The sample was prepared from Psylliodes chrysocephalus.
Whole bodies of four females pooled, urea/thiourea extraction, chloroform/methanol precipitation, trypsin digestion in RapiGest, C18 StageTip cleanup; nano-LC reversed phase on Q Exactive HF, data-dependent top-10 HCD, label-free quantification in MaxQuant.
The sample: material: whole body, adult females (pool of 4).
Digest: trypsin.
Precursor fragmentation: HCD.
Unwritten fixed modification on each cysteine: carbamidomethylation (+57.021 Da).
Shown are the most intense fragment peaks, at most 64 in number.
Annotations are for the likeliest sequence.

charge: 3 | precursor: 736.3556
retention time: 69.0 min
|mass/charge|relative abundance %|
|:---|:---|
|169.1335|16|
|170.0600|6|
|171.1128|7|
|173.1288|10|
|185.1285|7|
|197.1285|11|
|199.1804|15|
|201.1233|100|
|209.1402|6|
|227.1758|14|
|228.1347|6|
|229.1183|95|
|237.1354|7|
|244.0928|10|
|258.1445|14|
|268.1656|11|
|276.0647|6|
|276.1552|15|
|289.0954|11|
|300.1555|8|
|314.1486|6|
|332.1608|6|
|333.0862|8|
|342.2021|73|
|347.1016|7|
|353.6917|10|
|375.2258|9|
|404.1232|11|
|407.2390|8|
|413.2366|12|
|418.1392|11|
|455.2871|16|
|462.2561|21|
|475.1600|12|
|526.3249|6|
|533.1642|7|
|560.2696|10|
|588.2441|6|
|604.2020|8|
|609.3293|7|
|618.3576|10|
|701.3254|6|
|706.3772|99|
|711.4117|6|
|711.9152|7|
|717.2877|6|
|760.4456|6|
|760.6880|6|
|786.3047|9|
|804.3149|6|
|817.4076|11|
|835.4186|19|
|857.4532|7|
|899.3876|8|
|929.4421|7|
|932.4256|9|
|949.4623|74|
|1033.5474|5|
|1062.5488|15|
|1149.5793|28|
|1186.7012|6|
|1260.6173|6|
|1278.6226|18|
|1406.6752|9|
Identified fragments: 276.1552 [y2], 375.2258 [y3], 462.2561 [y4], 609.3293 [y5], 706.3772 [y6], 353.6917 [y6(2+)], 835.4186 [y7], 949.4623 [y8], 1062.5488 [y9], 1149.5793 [y10], 1278.6226 [y11], 1406.6752 [y13], 229.1183 [b2], 342.2021 [b3], 455.2871 [b4], 526.3249 [b5], 929.4421 [b9], 258.1445 [y2-18], 817.4076 [y7-18], 1260.6173 [y11-18], 201.1233 [a2], 185.1285 [int IA], 199.1804 [int II-28], 227.1758 [int II], 228.1347 [int IN], 244.0928 [int NE], 276.0647 [int DC], 289.0954 [int CGA], 300.1555 [int IAD], 314.1486 [int PFS-18], 332.1608 [int PFS], 333.0862 [int DCG], 347.1016 [int ADC], 404.1232 [int ADCG], 413.2366 [int IIAD], 418.1392 [int CGAE], 560.2696 [int PFSVE]
Likeliest peptide: DIIIADCGAESINEPFSVEK, 0.99
Modifications: only the fixed ones
Formula: C95H151N23O35S
Theoretical neutral mass: 2206.0464 Da
Intensity explained: 79%
Bond coverage: 15 of 19
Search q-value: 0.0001
Taxon: Psylliodes chrysocephalus